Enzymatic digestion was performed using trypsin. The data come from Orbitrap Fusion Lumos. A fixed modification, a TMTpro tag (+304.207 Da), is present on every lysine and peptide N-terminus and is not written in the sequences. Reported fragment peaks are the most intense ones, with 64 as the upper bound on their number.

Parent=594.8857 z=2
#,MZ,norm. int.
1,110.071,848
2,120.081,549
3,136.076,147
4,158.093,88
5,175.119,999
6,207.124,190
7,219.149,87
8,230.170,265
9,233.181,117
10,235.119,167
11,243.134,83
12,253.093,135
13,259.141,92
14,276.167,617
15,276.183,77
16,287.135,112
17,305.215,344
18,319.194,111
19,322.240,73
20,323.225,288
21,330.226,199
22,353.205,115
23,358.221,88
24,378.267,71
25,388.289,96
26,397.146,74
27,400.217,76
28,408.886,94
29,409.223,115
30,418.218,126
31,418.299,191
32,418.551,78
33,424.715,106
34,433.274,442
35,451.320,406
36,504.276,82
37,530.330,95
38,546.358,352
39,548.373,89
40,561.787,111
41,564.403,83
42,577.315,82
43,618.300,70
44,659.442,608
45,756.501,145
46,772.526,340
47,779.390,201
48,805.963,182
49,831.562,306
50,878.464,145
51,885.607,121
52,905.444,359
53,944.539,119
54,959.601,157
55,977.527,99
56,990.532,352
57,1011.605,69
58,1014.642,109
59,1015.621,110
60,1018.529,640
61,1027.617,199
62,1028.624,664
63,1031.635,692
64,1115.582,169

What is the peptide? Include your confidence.
QLIILER [near certain]

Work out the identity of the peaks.
y1-17 = 158.093 | y1 = 175.119 | y2-17 = 287.135 | intact tag = 305.215 | y3-17 = 400.217 | b1 = 433.274 | y4 = 530.330 | b2 = 546.358 | b3 = 659.442 | y6 = 756.501 | b4 = 772.526 | b5 = 885.607

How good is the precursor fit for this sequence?
Expected m/z 594.8854; deviation +0.5 ppm.

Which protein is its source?
Vascular endothelial growth factor receptor 2 (Kdr, P35918), residues 656 to 662.

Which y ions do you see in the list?
y1, y4 and y6.